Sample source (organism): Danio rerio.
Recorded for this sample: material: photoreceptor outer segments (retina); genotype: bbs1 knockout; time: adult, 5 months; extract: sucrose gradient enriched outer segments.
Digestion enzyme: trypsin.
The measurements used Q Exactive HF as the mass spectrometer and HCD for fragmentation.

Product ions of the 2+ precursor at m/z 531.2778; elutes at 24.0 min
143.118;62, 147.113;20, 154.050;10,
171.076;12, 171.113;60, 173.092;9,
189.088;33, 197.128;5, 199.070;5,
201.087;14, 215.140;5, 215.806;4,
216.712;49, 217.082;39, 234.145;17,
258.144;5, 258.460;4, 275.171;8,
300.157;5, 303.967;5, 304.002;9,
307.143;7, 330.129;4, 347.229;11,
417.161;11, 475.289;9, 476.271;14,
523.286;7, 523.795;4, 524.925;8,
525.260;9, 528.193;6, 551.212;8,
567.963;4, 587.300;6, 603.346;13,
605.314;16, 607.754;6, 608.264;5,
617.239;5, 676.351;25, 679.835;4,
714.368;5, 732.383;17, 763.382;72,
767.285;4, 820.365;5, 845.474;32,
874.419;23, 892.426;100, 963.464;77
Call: SELEQTVQK (very high)
Elemental formula: C44H76N12O18
Precursor error: +0.9 ppm
Explained intensity: 20%
Cleavages seen: 6 of 8
Protein: Fatty acid synthase (fasn, A0AC58GYB1)
Ions assigned: y1 = 147.11; a2 = 189.09; b2-H2O = 199.07; b2 = 217.08; y2-NH3 = 258.14; y2 = 275.17; y4 = 475.29; y5 = 603.35; y6 = 732.38; y7 = 845.47
Probably mixed in: VAESAEELSK (2+), giving b2 = 171.11; y2 = 234.15; b3 = 300.16; y3 = 347.23; y4 = 476.27; y5 = 605.31; y6 = 676.35; y7 = 763.38; y8 = 892.43; y9 = 963.46